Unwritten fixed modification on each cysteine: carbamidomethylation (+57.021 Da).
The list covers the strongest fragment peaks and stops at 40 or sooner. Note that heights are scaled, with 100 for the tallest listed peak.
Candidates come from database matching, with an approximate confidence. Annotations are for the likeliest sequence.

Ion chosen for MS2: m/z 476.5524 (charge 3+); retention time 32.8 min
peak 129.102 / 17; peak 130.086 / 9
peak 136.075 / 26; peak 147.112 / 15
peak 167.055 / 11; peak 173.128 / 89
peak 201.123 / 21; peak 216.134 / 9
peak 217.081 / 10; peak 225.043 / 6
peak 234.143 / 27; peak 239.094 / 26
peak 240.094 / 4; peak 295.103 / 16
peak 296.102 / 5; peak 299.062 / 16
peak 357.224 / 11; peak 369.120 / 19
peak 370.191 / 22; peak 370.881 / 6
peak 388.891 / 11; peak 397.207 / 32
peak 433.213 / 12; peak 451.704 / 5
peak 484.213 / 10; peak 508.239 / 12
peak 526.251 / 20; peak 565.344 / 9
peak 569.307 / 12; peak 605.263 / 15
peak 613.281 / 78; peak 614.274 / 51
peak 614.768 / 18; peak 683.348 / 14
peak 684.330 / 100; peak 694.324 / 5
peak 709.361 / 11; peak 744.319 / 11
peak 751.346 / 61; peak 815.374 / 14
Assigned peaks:
y1+	147.11
y2+	234.14
y3+	397.21
y4+	526.25
y5+	613.28
y6+	744.32
y10++	614.27
b2+	201.12
b3+	357.22
b5+	569.31
b6+	684.33
b7+	815.37
b8++	451.70
y1-H2O+	129.10
y1-NH3+	130.09
y2-H2O+	216.13
y4-H2O+	508.24
y10-H2O++	605.26
a2+	173.13
SE internal	217.08
RPDN[+0.9840] internal	484.21
immonium Y	136.08
Putative peptide: SIRPDN[+0.9840]MSEYSK [0.99]
Precursor error: -3.1 ppm | Measured neutral mass: 1426.635 Da | Residues the ladder does not order: S1-I2, P4-D5

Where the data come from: This one is from Homo sapiens. Proteolysis was carried out with trypsin. The method of fragmentation was HCD.